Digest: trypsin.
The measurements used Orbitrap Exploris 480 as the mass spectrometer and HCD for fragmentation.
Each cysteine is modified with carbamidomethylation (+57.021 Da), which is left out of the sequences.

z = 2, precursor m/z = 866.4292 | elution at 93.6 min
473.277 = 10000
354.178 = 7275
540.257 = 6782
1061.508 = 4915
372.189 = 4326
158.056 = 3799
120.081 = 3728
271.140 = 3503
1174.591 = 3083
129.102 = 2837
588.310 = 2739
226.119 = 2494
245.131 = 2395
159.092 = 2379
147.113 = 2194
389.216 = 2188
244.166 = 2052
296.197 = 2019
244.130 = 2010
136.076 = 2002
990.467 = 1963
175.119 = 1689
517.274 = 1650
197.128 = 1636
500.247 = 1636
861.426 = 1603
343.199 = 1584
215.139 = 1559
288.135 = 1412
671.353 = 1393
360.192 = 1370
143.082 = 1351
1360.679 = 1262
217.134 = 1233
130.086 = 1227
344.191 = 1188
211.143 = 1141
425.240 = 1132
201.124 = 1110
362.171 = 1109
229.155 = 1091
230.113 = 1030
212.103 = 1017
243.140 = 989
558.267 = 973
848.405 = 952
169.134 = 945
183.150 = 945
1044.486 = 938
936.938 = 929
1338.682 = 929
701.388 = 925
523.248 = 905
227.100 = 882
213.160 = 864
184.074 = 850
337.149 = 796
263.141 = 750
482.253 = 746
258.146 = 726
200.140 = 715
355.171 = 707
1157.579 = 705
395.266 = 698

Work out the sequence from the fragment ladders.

The precursor ion at m/z 866.4292 carries charge 2+, so its neutral mass is 1730.844 Da.

Stepping through the y ions from the C-terminus, beginning from water plus a proton (19.018):
y1 147.113: +128.095 = K
y3 389.216: +242.103 = a gap consistent with N + Q
y4 517.274: +128.058 = Q
y5 588.310: +71.036 = A
y6 701.388: +113.078 = L/I
y7 861.426: +160.038 = C(+57.02)
y8 990.467: +129.041 = E
y9 1061.508: +71.041 = A
y10 1174.591: +113.083 = L/I
y11 1360.679: +186.088 = W
Interval from the last y ion to the full peptide (MH+): 371.17 = unidentified residues

The b-ion series, read from the N-terminus, with a start of 1.007 (one proton):
b1 158.056: +157.049 = N with the terminal +43.01
b2 271.140: +113.084 = L/I
b3 372.189: +101.049 = T
b4 558.267: +186.078 = W
b5 671.353: +113.086 = L/I

Reading, N- to C-terminus: [+43.0058]-NLTWLAECLAQ(242.103 Da)K (unresolved stretches are given as masses). Any L could be I.

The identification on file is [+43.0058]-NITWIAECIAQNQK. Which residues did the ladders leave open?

NQ weighs 242.102, for the gap of 242.103.
The whole peptide comes to 1730.841 Da, against 1730.844 measured.

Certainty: 90%
Identified fragments: 147.113 = y1+ | 389.216 = y3+ | 517.274 = y4+ | 588.310 = y5+ | 701.388 = y6+ | 861.426 = y7+ | 990.467 = y8+ | 1061.508 = y9+ | 1174.591 = y10+ | 1360.679 = y11+ | 158.056 = b1+ | 271.140 = b2+ | 372.189 = b3+ | 558.267 = b4+ | 671.353 = b5+ | 129.102 = y1-H2O+ | 130.086 = y1-NH3+ | 258.146 = y2-NH3+ | 500.247 = y4-NH3+ | 1044.486 = y9-NH3+ | 354.178 = b3-H2O+ | 540.257 = b4-H2O+ | 344.191 = a3+ | 197.128 = IT-H2O internal | 215.139 = IT internal | 288.135 = TW internal | 159.092 = imm(W)